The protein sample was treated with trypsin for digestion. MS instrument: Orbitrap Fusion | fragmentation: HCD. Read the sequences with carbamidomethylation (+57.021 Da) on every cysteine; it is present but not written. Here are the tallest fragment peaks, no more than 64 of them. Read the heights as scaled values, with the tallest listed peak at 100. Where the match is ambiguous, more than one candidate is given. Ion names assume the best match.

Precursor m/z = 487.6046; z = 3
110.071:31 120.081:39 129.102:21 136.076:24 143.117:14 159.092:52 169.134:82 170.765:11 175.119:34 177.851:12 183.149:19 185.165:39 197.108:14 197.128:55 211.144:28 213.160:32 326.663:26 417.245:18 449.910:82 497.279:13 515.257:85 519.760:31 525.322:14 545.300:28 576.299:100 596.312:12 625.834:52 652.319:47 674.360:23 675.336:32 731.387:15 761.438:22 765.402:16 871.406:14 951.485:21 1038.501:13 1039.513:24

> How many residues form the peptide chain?
A total of 12 residues.

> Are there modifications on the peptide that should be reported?
None to report.

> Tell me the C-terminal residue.
Arginine, symbol R.

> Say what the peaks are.
- 175.119: y1 +R
- 515.257: y4 +PEN
- 652.319: y5 +H
- 326.663: y5²⁺
- 765.402: y6 +I
- 951.485: y7 +W
- 1038.501: y8 +S
- 519.760: y8²⁺
- 576.299: y9²⁺ +L
- 625.834: y10²⁺ +V
- 674.360: y11²⁺ +P
- 449.910: y11³⁺
- 211.144: b2 +IP
- 183.149: a2
- 169.134: internal PV-CO
- 185.165: internal VL-CO
- 197.128: internal PV
- 213.160: internal VL
- 110.071: H immonium
- 159.092: W immonium

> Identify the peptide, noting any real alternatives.
  IPVLSWIHPENR [99%]